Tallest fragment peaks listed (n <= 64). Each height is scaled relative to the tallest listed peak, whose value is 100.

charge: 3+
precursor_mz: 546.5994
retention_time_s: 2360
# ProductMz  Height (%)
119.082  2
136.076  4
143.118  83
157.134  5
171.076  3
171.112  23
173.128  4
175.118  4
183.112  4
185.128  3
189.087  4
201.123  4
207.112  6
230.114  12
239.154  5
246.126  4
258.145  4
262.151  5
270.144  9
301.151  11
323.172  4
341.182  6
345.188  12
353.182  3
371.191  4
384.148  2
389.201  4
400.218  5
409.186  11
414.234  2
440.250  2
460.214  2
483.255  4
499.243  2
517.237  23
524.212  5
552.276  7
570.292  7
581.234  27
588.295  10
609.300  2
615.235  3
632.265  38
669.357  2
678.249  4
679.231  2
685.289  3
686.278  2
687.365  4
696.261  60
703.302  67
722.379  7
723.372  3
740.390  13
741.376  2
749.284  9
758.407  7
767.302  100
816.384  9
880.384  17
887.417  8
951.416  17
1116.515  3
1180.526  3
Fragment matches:
175.118	y1+ +R
262.151	y2+ +S
409.186	y3+ +M(ox)
524.212	y4+ +D
581.234	y5+ +G
696.261	y6+ +N(deam)
767.302	y7+ +A
384.148	y7++
880.384	y8+ +I
951.416	y9+ +A
1180.526	y11+ +TQ
171.112	b2+ +GI
258.145	b3+ +S
687.365	b7+
758.407	b8+ +A
345.188	y3-CH4SO+
460.214	y4-CH4SO+
517.237	y5-CH4SO+
632.265	y6-CH4SO+
678.249	y6-H2O+
679.231	y6-NH3+
703.302	y7-CH4SO+
749.284	y7-H2O+
816.384	y8-CH4SO+
887.417	y9-CH4SO+
341.182	b4-H2O+
440.250	b5-H2O+
669.357	b7-H2O+
740.390	b8-H2O+
741.376	b8-NH3+
143.118	a2+
157.134	internal-AI-CO
171.076	internal-ST-H2O
173.128	internal-IS-CO
183.112	internal-IS-H2O
185.128	internal-AI
189.087	internal-ST
201.123	internal-IS
230.114	internal-TQ
301.151	internal-TQA
371.191	internal-AIAN(deam)
389.201	internal-STVT
400.218	internal-VTQA
414.234	internal-TQAI
Hits:
  GISTVTQAIAN(deam)GDM(ox)SR (prob. 0.99)
Modified residues: deamidation on N11 and oxidation on M14 | Mass error: +2.3 ppm | Share of listed intensity explained: 88% | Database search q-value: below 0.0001 | Protein: histidine kinase (SMACR_00616, A0A8S8ZHC5) | Protein's organism: Sordaria macrospora | Precursor neutral mass: 1636.776 Da | Order not fixed by the main ion series: G1-I2, T4-V5, T6-Q7

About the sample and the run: The sample material stems from Sordaria macrospora. Digestion enzyme: trypsin.